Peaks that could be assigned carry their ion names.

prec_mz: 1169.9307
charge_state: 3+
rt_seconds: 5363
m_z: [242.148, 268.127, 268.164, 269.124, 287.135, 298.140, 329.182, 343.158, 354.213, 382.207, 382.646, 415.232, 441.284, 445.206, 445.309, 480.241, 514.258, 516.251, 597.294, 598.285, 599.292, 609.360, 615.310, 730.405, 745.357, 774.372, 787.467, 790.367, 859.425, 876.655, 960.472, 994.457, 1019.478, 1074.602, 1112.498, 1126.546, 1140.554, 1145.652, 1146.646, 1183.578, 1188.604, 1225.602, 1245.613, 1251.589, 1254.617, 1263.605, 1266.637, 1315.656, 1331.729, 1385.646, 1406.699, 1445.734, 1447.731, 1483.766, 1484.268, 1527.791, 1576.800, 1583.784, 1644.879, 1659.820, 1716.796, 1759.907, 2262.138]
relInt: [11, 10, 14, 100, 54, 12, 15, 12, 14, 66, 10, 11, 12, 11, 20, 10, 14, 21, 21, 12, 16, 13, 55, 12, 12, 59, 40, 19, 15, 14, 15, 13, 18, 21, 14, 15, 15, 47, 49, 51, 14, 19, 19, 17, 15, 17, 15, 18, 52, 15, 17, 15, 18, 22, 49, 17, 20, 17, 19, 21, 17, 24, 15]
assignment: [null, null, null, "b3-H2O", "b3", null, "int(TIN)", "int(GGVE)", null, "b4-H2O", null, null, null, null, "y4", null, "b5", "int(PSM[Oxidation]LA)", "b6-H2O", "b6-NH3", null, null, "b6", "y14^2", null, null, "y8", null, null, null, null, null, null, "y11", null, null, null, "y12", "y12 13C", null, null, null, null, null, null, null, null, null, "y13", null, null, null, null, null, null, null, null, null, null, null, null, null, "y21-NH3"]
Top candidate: [Carbamidomethyl]-GATINTPSM[Oxidation]LAVEDYIDALQWASSIGGVEGLKK
Probability: 0.35
Could also be: none close
Neutral mass: 3506.770 Da

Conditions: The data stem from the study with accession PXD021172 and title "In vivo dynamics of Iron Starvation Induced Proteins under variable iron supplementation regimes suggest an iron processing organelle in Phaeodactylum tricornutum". Organism of origin: Phaeodactylum tricornutum. Conditions of this sample: material: cells. Enzymatic digestion was performed using trypsin. Acquisition was done on Q Exactive Plus.